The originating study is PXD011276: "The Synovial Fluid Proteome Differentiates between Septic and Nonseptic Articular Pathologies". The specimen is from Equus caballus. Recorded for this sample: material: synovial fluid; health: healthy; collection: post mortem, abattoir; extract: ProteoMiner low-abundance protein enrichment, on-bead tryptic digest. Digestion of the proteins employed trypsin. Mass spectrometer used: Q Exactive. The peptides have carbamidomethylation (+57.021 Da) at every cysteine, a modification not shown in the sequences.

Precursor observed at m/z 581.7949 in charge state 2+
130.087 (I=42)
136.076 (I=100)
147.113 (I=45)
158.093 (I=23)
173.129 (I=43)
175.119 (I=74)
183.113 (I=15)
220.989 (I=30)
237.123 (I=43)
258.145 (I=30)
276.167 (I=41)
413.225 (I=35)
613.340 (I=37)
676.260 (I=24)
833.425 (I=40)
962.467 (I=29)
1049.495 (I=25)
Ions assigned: imm Y 136.076 | y1-NH3 158.093 | a2 173.129 | y1 175.119 | b2-H2O 183.113 | y2 276.167 | y3 413.225 | y5 613.340 | y7 833.425 | y8 962.467 | y9 1049.495
Hits:
1. LSEGYSIHTR (confident)
Chemical formula: C50H79N15O17
Monoisotopic mass: 1161.5778 Da
Share of listed intensity explained: 68%
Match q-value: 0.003
Order not shown by the fragments: G4-Y5, S6-I7